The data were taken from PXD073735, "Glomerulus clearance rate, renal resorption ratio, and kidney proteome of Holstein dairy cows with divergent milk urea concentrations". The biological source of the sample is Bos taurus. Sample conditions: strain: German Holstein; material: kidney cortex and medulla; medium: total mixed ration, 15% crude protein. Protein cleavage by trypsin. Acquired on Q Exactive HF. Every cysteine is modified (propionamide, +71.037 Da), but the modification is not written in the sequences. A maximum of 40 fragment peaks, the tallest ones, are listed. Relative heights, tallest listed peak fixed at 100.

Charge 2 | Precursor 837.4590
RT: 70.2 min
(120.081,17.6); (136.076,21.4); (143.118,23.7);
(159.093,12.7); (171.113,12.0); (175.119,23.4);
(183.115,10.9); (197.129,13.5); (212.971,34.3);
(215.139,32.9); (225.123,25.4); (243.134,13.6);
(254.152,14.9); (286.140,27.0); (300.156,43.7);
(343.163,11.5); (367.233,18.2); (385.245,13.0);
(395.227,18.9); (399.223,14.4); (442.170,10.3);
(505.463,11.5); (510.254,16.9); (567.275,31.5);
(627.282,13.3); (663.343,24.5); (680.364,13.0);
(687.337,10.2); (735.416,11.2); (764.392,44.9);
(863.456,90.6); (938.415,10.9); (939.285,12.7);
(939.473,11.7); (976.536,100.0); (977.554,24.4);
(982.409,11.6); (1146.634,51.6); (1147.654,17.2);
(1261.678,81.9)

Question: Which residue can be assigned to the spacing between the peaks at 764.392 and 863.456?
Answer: Taking the difference yields 99.064, in agreement with valine (V), residue mass 99.068.

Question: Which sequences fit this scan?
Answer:
1. ELGIDGLIVTNSTVSR - 99%

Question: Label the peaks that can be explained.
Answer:
- 143.118: internal LG-CO
- 171.113: internal LG
- 175.119: y1
- 215.139: a2
- 225.123: b2-H2O
- 243.134: b2
- 286.140: internal GID
- 300.156: b3
- 343.163: internal GIDG
- 395.227: b4-H2O
- 399.223: internal LGID
- 510.254: b5-H2O
- 567.275: b6-H2O
- 663.343: y6
- 680.364: b7-H2O
- 764.392: y7
- 863.456: y8
- 976.536: y9
- 1261.678: y12